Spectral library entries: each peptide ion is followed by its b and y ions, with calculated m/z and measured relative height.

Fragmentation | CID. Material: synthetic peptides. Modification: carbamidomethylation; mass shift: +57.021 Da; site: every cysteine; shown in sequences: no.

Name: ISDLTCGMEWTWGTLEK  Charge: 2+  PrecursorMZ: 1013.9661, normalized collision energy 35
316.150; 40 b3
389.239; 70 y3
429.234; 40 b4
490.287; 110 y4
530.282; 50 b5
547.309; 380 y5
690.313; 70 b6
733.388; 590 y6
747.334; 90 b7
749.329; 40 y12 2+
799.853; 100 y13 2+
834.436; 720 y7
856.395; 90 y14 2+
878.375; 200 b8
913.908; 90 y15 2+
957.424; 60 y16 2+
1020.515; 500 y8
1149.557; 870 y9
1193.497; 270 b10
1280.598; 260 y10
1294.544; 190 b11
1337.620; 1000 y11
1480.624; 250 b12
1497.650; 780 y12
1537.645; 100 b13
1598.698; 470 y13
1638.693; 70 b14
1711.782; 40 y14
1751.777; 50 b15
1826.809; 20 y15
1880.819; 90 b16

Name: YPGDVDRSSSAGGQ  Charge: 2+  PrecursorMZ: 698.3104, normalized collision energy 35
261.119; 80 y3
318.145; 50 b3
332.156; 70 y4
375.180; 10 y8 2+
402.188; 30 b7 2+
419.188; 70 y5
433.172; 130 b4
506.221; 70 y6
532.240; 70 b5
532.736; 50 b10 2+
539.742; 30 y11 2+
568.252; 70 y12 2+
593.253; 70 y7
596.765; 100 b12 2+
616.779; 1000 y13 2+
625.276; 200 b13 2+
647.267; 150 b6
749.354; 190 y8
803.368; 80 b7
864.381; 260 y9
890.400; 70 b8
963.449; 210 y10
977.432; 80 b9
1064.464; 140 b10
1078.476; 80 y11
1135.497; 450 y12
1192.523; 120 b12
1232.550; 20 y13
1249.544; 130 b13

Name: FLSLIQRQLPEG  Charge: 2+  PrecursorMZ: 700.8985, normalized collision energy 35
302.135; 400 y3
415.219; 50 y4
461.276; 10 b4
470.764; 30 y8 2+
493.793; 10 b8 2+
527.306; 20 y9 2+
543.277; 10 y5
550.335; 50 b9 2+
570.822; 30 y10 2+
574.360; 30 b5
598.861; 40 b10 2+
627.364; 20 y11 2+
663.382; 110 b11 2+
827.437; 90 y7
858.520; 30 b7
940.521; 40 y8
986.578; 70 b8
1053.605; 10 y9
1099.662; 1000 b9
1140.637; 20 y10

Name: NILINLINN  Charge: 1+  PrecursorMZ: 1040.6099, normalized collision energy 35
341.218; 196 b3
360.188; 22 y3
454.302; 207 b4
473.272; 33 y4
568.345; 261 b5
587.315; 304 y5
681.429; 848 b6
700.399; 174 y6
794.513; 1000 b7
813.483; 228 y7
908.556; 370 b8
926.567; 43 y8

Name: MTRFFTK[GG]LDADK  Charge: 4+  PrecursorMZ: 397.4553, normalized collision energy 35
147.113; 20 y1
233.095; 10 b2
262.140; 20 y2
268.636; 10 b4 2+
281.148; 10 y5 2+
333.177; 130 y3
342.170; 10 b5 2+
342.845; 30 b7 3+
351.185; 10 y8 3+
380.539; 140 b8 3+
418.882; 100 b9 3+
442.561; 20 b10 3+
448.204; 290 y4
452.740; 130 y7 2+
480.903; 20 b11 3+
485.925; 1000 y11 3+
513.763; 30 b7 2+
526.275; 20 y8 2+
561.288; 60 y5
570.305; 20 b8 2+
663.337; 10 b10 2+

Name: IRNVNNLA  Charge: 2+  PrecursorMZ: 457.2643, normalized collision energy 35
203.139; 20 y2
270.192; 10 b2
317.182; 10 y3
356.198; 70 b6 2+
412.741; 1000 b7 2+
431.225; 20 y4
483.304; 30 b4
597.347; 30 b5
644.336; 10 y6
711.390; 110 b6